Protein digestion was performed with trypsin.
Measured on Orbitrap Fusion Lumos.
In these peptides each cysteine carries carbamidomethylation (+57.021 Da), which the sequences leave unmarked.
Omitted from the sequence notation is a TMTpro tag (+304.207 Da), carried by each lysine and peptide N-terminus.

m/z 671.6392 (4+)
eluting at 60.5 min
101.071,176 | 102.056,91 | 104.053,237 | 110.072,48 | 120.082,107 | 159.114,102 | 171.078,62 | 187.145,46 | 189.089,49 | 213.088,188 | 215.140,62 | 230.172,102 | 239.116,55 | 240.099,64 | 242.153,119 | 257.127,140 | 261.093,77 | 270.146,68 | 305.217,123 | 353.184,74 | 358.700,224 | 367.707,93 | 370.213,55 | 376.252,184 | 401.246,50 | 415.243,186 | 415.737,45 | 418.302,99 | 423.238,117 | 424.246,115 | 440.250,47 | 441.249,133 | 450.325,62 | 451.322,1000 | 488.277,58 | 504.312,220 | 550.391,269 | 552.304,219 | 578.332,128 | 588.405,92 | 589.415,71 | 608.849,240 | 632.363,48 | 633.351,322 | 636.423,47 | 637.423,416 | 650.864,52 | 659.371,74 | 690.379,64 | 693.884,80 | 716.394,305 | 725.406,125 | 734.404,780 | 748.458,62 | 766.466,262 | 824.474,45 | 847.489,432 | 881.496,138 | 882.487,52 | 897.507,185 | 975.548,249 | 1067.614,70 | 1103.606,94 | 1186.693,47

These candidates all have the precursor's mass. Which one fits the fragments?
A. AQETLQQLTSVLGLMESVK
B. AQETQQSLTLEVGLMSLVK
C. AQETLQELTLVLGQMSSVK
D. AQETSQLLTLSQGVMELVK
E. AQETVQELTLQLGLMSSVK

Option: A; peptide: AQETLQQLTSVLGLMESVK. b and y ion matches: 13 for A, 7 for B, 9 for C, 7 for D and 8 for E.

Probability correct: 99%
Peak labels:
  451.32 y1
  550.39 y2
  637.42 y3
  766.47 y4
  897.51 y5
  1067.61 y7
  376.25 b1
  504.31 b2
  633.35 b3
  734.40 b4
  847.49 b5
  975.55 b6
  1103.61 b7
  748.46 y4-H2O
  440.25 y5-H2O++
  716.39 b4-H2O
  171.08 internal-TS-H2O
  187.15 internal-TL-CO
  189.09 internal-TS
  215.14 internal-TL
  242.15 internal-LQ
  257.13 internal-QQ
  261.09 internal-ME
  370.21 internal-LQQ
  101.07 imm. Q
  102.06 imm. E
  104.05 imm. M
  305.22 tag ion